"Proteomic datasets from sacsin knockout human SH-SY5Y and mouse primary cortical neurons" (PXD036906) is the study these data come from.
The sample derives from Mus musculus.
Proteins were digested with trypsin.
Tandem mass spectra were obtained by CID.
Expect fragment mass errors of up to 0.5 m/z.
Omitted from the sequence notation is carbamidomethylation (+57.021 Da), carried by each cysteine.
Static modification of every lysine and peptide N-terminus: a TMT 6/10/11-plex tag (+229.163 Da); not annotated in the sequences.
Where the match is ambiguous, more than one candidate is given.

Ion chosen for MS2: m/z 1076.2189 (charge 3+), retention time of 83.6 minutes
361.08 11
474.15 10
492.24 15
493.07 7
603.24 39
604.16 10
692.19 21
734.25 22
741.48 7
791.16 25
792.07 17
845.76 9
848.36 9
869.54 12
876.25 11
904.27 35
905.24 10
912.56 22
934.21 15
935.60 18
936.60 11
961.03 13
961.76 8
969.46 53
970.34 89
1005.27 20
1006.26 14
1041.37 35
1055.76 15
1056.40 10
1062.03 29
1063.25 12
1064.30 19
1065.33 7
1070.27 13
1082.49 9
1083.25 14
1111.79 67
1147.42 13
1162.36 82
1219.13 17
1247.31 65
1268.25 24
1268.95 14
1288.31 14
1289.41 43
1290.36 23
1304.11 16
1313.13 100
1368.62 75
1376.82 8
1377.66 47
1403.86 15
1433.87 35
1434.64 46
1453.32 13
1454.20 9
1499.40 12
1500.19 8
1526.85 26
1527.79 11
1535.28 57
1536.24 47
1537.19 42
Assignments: y4 = 492.24 | y6 = 692.19 | y8 = 934.21 | y11 = 1289.41 | y17^2 = 970.34 | y19^2 = 1083.25 | y20^2 = 1111.79 | y21^2 = 1162.36 | y23^2 = 1247.31 | y24^2 = 1313.13 | y25^2 = 1377.66 | y26^2 = 1433.87 | b1 = 361.08 | b2 = 474.15 | b3 = 603.24 | b4 = 734.25 | b6 = 904.27 | b7 = 1005.27 | b10 = 1288.31 | b14^2 = 848.36 | b16^2 = 969.46 | b18^2 = 1082.49 | b19^2 = 1147.42 | b21^2 = 1268.25 | b21^3 = 845.76 | b24^2 = 1403.86 | b25^2 = 1453.32 | b26^2 = 1526.85 | y17-NH3^2 = 961.76 | a6 = 876.25 | b5 or b13^2 = 791.16 | b22^3 or y24-H2O^3 = 869.54 | b23^3 or y25-H2O^3 = 912.56 | precursor-H2O^3 = 1070.27 | b3 isotope = 604.16 | b6 isotope = 905.24 | b7 isotope = 1006.26 | y11 isotope = 1290.36
Proposed peptides: {"MLEMGITGPEGHVLSRPEELEAEAVFR": "very strong"}
PTMs: only the fixed ones
Molecular formula: C138[13C]4H229N36[15N]O44S2
Theoretical neutral mass: 3225.6365 Da
Precursor mass error: -0.5 ppm
Explained intensity: 65%
Backbone bonds with an ion: 17 of 26
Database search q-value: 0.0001
Protein: Dihydropyrimidinase-related protein 3 (Dpysl3, Q62188)
Position in protein: 212-238
Measured neutral mass: 3225.635 Da
Residues the ladder does not order: G5-I6, P9-E10, G11-L14, S15-R16, P17-E18, L20-E21, A22-E23